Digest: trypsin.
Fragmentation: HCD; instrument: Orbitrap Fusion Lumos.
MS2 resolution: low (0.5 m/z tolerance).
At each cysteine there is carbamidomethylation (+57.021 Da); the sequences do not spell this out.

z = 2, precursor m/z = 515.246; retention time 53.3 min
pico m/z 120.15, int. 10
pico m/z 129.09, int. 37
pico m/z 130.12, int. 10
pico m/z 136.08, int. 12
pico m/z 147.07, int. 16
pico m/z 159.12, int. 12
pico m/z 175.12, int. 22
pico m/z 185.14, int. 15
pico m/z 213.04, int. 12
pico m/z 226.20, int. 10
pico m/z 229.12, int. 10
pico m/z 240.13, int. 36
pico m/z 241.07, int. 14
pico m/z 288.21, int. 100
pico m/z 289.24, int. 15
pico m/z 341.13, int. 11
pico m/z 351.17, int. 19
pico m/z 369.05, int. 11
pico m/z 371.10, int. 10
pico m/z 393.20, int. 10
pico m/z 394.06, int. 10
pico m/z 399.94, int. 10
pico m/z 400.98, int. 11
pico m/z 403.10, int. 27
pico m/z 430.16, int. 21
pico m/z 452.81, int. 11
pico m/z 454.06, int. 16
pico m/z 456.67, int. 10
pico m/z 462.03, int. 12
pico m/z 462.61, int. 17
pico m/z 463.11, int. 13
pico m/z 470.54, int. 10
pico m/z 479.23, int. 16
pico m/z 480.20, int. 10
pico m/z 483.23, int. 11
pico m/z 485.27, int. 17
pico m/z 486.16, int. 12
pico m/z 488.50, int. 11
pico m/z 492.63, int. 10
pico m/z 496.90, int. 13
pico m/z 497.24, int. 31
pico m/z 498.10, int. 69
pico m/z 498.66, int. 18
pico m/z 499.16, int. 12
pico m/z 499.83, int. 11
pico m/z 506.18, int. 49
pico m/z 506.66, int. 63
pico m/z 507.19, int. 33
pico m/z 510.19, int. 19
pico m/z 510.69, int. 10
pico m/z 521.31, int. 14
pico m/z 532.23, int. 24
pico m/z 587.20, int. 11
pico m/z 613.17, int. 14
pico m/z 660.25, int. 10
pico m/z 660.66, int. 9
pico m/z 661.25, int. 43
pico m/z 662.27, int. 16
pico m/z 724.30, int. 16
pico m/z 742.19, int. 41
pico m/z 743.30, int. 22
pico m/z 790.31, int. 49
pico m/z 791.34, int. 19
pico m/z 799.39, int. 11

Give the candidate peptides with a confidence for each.
[Gln->pyro-Glu]-QKEEEDLR
Confidence in the match: near certain, 99%

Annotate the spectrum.
y1 175.12
b2 240.13
y2 288.21
a3 341.13
b3-H2O 351.17
b3 369.05
y3 403.10
b4 498.10
precursor-H2O 2+ 506.66
y4 532.23
y5 661.25
y5 iso1 662.27
b6 742.19
b6 iso1 743.30
y6 790.31
y6 iso1 791.34

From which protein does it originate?
IQ calmodulin-binding motif-containing protein 1 (Iqcb1, Q8BP00), residues 342 to 349.